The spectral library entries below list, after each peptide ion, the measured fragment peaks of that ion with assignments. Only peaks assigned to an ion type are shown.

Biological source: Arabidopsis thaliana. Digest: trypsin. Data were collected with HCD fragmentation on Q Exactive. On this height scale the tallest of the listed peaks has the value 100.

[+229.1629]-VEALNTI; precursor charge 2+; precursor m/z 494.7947
132.101[15] [y1]
188.103[4] [int NT-CO]
198.087[3] [int NT-H2O]
215.138[8] [y2-H2O]
216.096[5] [int NT]
228.135[2] [int LN]
230.169[20] [cleaved tag]
233.149[13] [y2]
301.242[7] [a1]
329.182[7] [y3-H2O]
329.238[15] [b1]
330.166[3] [y3-NH3]
430.285[4] [a2]
458.279[50] [b2]
501.322[15] [a3]
511.306[4] [b3-H2O]
529.316[100] [b3]
614.406[12] [a4]
642.400[49] [b4]
728.444[6] [a5]
756.441[32] [b5]
Estimated confidence: 99%